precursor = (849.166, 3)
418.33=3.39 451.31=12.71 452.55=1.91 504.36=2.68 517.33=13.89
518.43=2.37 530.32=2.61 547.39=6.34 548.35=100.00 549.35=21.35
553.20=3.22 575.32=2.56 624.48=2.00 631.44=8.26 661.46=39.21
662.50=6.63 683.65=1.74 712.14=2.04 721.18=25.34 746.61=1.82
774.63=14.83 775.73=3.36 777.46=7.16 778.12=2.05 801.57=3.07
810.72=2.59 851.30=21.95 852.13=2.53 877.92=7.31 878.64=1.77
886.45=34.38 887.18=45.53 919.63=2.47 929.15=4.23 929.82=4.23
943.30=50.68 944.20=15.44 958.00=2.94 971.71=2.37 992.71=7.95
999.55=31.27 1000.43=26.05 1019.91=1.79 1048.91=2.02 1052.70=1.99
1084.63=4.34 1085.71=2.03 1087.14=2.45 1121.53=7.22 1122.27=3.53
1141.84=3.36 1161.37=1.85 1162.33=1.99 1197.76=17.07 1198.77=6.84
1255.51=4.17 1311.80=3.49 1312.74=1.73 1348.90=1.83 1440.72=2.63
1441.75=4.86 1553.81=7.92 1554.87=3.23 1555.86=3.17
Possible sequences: {"[iTRAQ8plex]-LVNPDQLLNEIM[Oxidation]AILPK[iTRAQ8plex]": "99%"}
PTMs: an iTRAQ 8-plex tag on the N-terminus, oxidation on M12 and an iTRAQ 8-plex tag on K17
Elemental formula: C101[13C]14H197N27[15N]2O32S
Calculated mass: 2544.4811 Da
Observed mass: 2544.476 Da
Order not shown by the fragments: P4-L7
Ions assigned:
b1 418.33
y1 451.31
b2 517.33
b2 isotope 518.43
y2-H2O 530.32
y2 548.35
y2 isotope 549.35
b3 631.44
y3 661.46
y3 isotope 662.50
b10++ 721.18
y4 774.63
y4 isotope 775.73
b11++ 777.46
b12++ 851.30
b13++ 886.45
b14++ 943.30
y14++ 958.00
y6 992.71
b15++ 999.55
b7 1084.63
b7 isotope 1085.71
b8 1197.76
b8 isotope 1198.77
b9 1311.80
b9 isotope 1312.74
b10 1440.72
b11 1553.81
b11 isotope 1554.87

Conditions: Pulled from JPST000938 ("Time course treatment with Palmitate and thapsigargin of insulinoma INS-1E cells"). Biological source: Rattus rattus. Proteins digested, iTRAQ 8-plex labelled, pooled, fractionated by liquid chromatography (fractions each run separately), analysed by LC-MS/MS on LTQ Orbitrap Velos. Proteins were cut into peptides with trypsin. The peptide ions were fragmented by CID; the mass spectrometer was LTQ Orbitrap Velos. Low-resolution MS/MS; allow 0.5 m/z on fragment masses.